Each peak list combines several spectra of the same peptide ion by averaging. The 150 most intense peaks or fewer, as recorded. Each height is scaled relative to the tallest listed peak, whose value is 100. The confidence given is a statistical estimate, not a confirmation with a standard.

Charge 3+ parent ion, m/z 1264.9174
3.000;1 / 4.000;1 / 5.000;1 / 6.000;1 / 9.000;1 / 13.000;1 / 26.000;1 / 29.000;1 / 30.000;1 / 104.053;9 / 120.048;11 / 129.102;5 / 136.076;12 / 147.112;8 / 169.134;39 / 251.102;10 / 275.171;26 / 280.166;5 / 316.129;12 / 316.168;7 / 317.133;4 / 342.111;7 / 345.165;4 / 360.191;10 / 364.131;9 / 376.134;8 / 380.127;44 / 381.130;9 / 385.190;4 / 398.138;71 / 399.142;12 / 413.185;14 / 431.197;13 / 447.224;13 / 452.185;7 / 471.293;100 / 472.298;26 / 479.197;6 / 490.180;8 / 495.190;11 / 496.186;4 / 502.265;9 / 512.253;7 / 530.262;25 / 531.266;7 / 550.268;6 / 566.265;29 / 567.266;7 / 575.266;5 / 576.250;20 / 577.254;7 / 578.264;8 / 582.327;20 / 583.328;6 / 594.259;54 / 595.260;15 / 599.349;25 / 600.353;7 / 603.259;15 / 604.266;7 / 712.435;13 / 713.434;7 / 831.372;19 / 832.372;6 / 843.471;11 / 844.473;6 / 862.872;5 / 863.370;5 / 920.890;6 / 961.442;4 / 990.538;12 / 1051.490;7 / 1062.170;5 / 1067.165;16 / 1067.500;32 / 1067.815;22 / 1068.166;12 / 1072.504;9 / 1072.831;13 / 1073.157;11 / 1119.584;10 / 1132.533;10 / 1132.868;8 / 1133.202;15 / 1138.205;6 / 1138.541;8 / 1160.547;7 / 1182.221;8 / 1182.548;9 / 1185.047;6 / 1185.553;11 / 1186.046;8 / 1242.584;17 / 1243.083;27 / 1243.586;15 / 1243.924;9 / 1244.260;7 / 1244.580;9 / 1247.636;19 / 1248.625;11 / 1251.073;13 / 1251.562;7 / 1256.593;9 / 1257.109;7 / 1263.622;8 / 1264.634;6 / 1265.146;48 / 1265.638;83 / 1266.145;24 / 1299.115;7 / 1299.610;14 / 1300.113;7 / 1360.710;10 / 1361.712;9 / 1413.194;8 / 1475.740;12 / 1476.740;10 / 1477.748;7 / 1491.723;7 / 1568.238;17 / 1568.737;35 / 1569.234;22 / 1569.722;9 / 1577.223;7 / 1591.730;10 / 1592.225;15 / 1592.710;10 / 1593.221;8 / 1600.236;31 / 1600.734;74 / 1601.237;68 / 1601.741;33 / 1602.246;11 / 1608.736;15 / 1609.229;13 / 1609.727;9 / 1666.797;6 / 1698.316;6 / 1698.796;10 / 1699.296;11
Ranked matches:
1) YSM[+15.9949]PVPMM[+15.9949]NIIN[+0.9840]GGEHADNNVDIQEFMIQPVGAK [toss-up, 45%]
2) YSM[+15.9949]PVPM[+15.9949]MNIIN[+0.9840]GGEHADNNVDIQEFMIQPVGAK [long shot, 30%]
3) YSM[+15.9949]PVPM[+15.9949]MNIINGGEHADNN[+0.9840]VDIQEFMIQPVGAK [long shot, 10%]
4) YSM[+15.9949]PVPM[+15.9949]MNIINGGEHADN[+0.9840]NVDIQEFMIQPVGAK [long shot, 10%]
The peaks do not settle the modification site.
Taxon: Escherichia coli
Annotation under the best match: y1 147.11, y3 275.17, y5 471.29, y6 599.35, y7 712.44, y8 843.47, y9 990.54, y10 1119.58, y11 1247.64, y12 1360.71, y13 1475.74, y22++ 1185.05, y23++ 1242.58, y24++ 1299.12, y29++ 1600.24, y31++ 1698.32, y31+++ 1132.53, b2 251.10, b3 398.14, b4 495.19, b5 594.26, y1-H2O 129.10, y6-NH3 582.33, y29-CH4SO++ 1568.24, y29-NH3++ 1591.73, b3-H2O 380.13, b4-CH4SO 431.20, b5-CH4SO 530.26, b5-H2O 576.25, a5 566.27, precursor-CH4SO+++ 1243.59, internal PMM[+15.9949] 376.13, internal PMM[+15.9949]N 490.18, internal PMM[+15.9949]NI 603.26, imm M 104.05, imm Y 136.08, b3-H2O iso1 381.13, b3 iso1 399.14, y5 iso1 472.30, b4 iso1 496.19, b5-CH4SO iso1 531.27, a5 iso1 567.27, b5-H2O iso1 577.25, y6-NH3 iso1 583.33, b5 iso1 595.26, y6 iso1 600.35, internal PMM[+15.9949]NI iso1 604.27, y7 iso1 713.43, y8 iso1 844.47, y31+++ iso1 1132.87, y31+++ iso2 1133.20, y22++ iso1 1185.55, y22++ iso2 1186.05, y23++ iso1 1243.08, precursor-CH4SO+++ iso1 1243.92, precursor-CH4SO+++ iso2 1244.26, precursor-CH4SO+++ iso3 1244.58, y11 iso1 1248.63, y24++ iso1 1299.61, y24++ iso2 1300.11, y12 iso1 1361.71, y13 iso1 1476.74, y13 iso2 1477.75, y29-CH4SO++ iso1 1568.74, y29-CH4SO++ iso2 1569.23, y29-CH4SO++ iso3 1569.72, y29-NH3++ iso1 1592.23, y29-NH3++ iso2 1592.71, y29-NH3++ iso3 1593.22, y29++ iso1 1600.73, y29++ iso2 1601.24, y29++ iso3 1601.74, y31++ iso1 1698.80, y31++ iso2 1699.30

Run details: Organism: Escherichia coli. The fragments were produced by HCD.